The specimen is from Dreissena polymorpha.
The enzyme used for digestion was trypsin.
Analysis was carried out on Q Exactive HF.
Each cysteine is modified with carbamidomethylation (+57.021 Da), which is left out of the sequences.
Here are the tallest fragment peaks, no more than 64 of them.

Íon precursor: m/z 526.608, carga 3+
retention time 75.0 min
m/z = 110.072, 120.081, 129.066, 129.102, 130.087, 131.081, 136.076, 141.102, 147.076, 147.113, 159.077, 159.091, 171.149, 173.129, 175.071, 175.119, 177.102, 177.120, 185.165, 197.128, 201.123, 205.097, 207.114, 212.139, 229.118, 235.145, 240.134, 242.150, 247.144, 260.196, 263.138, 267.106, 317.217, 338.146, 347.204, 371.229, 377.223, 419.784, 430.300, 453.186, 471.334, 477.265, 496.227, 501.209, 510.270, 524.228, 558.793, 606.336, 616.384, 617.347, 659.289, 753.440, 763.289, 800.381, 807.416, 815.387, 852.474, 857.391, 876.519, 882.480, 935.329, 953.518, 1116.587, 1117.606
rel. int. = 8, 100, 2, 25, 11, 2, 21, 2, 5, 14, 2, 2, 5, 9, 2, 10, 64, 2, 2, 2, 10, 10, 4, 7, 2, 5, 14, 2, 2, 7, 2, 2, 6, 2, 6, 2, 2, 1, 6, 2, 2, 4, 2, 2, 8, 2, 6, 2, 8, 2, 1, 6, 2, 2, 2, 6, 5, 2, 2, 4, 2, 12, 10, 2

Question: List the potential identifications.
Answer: GFGTVYAEHWLGLK 99%

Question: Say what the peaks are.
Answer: 110.072 imm(H); 120.081 imm(F); 129.102 y1-H2O+; 130.087 y1-NH3+; 131.081 int(GT-CO); 136.076 imm(Y); 147.113 y1+; 159.077 int(GT); 159.091 imm(W); 173.129 int(TV-CO); 177.102 a2+; 201.123 int(TV); 205.097 b2+; 235.145 int(VY-CO); 260.196 y2+; 263.138 int(VY); 267.106 int(EH); 317.217 y3+; 338.146 int(AEH); 377.223 y6++; 430.300 y4+; 453.186 int(EHW); 477.265 y8++; 501.209 int(YAEH); 524.228 int(AEHW); 558.793 y9++; 616.384 y5+; 753.440 y6+; 882.480 y7+; 953.518 y8+; 1116.587 y9+